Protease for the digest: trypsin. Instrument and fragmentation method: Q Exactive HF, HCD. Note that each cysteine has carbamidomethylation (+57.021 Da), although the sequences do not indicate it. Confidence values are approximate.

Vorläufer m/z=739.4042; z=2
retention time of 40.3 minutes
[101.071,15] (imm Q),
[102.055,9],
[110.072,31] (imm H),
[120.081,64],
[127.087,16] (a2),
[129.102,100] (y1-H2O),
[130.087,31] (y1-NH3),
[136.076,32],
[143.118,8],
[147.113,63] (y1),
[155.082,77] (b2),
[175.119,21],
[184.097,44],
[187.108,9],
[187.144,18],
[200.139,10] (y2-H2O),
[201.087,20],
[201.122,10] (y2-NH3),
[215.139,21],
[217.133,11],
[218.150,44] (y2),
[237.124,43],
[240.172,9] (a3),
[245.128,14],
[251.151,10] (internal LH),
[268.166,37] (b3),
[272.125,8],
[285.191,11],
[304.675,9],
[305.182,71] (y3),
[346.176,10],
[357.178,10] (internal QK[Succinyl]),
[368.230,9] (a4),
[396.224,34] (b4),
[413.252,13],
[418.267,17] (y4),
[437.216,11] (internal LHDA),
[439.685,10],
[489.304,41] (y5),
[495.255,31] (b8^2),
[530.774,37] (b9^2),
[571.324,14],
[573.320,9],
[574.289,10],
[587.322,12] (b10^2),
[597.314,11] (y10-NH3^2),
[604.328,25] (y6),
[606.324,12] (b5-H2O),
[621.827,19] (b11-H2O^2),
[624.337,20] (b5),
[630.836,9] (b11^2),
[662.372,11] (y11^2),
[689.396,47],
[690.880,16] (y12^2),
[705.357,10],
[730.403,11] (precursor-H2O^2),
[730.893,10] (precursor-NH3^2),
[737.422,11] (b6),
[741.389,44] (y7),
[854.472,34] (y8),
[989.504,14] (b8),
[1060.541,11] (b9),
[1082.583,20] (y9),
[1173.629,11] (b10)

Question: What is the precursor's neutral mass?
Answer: Subtract 1.00728 from the m/z and multiply the result by 2: 1476.794 Da.

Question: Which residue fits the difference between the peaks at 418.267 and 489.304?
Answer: The spacing comes out at 71.037. That corresponds to alanine (A), residue mass 71.037.

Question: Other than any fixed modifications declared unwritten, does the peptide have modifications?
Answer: Reportable modification: yes; succinylation on K5.

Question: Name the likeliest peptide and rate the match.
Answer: PGLQK[Succinyl]LHDALSAK, 90%

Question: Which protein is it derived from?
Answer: Fumarate hydratase, mitochondrial (Fh, P97807), residues 206 to 218.

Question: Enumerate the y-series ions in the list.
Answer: y1, y2, y3, y4, y5, y6, y7, y8, y9, y11 and y12.

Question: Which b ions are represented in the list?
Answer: b2, b3, b4, b5, b6, b8, b9, b10 and b11.